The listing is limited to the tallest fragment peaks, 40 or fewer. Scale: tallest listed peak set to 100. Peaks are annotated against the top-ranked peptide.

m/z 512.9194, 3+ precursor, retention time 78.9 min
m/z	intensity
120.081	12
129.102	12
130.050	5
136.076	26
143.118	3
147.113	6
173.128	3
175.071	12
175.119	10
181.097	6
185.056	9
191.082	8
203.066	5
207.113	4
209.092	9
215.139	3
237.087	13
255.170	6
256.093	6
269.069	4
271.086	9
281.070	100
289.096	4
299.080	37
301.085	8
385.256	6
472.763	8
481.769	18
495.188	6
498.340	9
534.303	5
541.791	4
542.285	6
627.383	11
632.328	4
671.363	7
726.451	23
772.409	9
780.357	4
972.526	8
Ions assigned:
imm. Y 136.076
a2 175.071
b2-H2O 185.056
b2 203.066
y2 215.139
b3-H2O 256.093
y4 534.303
y9-H2O++ 541.791
y9-NH3++ 542.285
y10++ 632.328
y5 671.363
y6 772.409
y8 972.526
Leading candidate: DSAYQSITHYRPV - confident
Formula: C68H101N19O22
Precursor mass error: -0.3 ppm
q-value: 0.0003
Stretches of unproven order: D1-S2, Y4-Q5, S6-I7, Y10-R11, P12-V13

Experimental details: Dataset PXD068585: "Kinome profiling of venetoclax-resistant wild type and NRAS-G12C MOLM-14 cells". The sample comes from Homo sapiens. Digestion was done with trypsin. How were the spectra acquired? On Q Exactive HF, using HCD.